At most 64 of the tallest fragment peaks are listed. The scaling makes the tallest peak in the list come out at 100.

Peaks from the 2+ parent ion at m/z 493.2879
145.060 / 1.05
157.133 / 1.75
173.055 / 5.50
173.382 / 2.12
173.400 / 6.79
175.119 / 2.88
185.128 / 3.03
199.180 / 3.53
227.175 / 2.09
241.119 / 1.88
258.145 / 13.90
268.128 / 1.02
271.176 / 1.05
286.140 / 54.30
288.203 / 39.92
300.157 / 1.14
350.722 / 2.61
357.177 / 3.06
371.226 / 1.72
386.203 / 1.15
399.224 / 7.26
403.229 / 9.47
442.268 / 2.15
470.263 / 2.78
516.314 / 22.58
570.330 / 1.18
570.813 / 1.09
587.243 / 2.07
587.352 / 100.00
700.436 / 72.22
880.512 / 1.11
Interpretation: DGLIAIDLR
Estimated confidence: confident, 99%
Modified residues: none
Calculated mass: 984.5604 Da
Precursor mass error: +0.9 ppm
Share of listed intensity explained: 95%
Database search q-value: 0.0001
Protein's organism: Ferrimicrobium acidiphilum
Measured neutral mass: 984.561 Da
Ion assignments: 145.06 (a2+), 157.13 (internal IA-CO), 173.06 (b2+), 175.12 (y1+), 185.13 (internal IA), 199.18 (internal LI-CO), 227.18 (internal LI), 258.15 (a3+), 268.13 (b3-H2O+), 271.18 (y2-NH3+), 286.14 (b3+), 288.20 (y2+), 300.16 (internal AID), 350.72 (y6++), 371.23 (a4+), 386.20 (y3-NH3+), 399.22 (b4+), 403.23 (y3+), 442.27 (a5+), 470.26 (b5+), 516.31 (y4+), 570.33 (y5-NH3+), 587.35 (y5+), 700.44 (y6+)

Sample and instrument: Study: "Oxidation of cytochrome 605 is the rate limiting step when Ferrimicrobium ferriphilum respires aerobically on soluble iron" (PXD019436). Sample source (organism): Ferrimicrobium acidiphilum DSM 19497. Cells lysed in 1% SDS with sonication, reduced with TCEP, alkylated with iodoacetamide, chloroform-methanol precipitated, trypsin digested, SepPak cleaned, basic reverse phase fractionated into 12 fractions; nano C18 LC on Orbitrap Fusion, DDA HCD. The sample: run type: fraction series; strain: DSM 19497; material: cells; fraction: basic reverse phase fraction 09. The protease used was trypsin. Acquisition details: instrument Orbitrap Fusion, fragmentation HCD.